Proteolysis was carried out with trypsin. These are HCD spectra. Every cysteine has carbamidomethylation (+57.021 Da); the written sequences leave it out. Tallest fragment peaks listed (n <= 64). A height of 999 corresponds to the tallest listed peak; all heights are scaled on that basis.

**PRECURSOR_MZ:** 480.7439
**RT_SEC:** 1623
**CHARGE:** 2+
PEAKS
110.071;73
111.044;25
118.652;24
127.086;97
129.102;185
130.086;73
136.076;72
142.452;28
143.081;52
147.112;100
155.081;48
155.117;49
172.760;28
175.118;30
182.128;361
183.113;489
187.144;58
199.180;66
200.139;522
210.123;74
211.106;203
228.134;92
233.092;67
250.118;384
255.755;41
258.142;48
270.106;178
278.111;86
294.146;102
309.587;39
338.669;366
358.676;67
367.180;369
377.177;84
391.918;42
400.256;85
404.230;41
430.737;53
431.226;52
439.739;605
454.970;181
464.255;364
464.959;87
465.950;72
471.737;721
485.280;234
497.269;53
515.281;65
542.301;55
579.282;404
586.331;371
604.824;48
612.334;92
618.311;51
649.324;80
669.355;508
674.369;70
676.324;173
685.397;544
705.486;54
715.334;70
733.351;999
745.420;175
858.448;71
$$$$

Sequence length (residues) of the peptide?
The peptide is 9 residues long.

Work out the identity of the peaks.
147.112  y1 +K
294.146  y2 +M[+15.9949]
464.255  y4 +GL
579.282  y5 +D
676.324  y6 +P
338.669  y6 2+
733.351  y7 +G
367.180  y7 2+
228.134  b2 +QV
129.102  y1-H2O
130.086  y1-NH3
400.256  y4-CH4SO
515.281  y5-CH4SO
612.334  y6-CH4SO
669.355  y7-CH4SO
715.334  y7-H2O
210.123  b2-H2O
211.106  b2-NH3
649.324  b7-H2O
200.139  a2
471.737  parent-H2O 2+
127.086  int. GP-CO
155.081  int. GP
270.106  int. GPD

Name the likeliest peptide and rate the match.
1. QVGPDGLM[+15.9949]K, 0.99

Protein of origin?
Putative Polycomb group protein ASXL2 (ASXL2, Q76L83), residues 313 to 321.

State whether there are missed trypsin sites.
No site was missed.

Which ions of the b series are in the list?
b2.

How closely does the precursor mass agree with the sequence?
The calculated m/z is 480.7446, so the error is -1.4 ppm.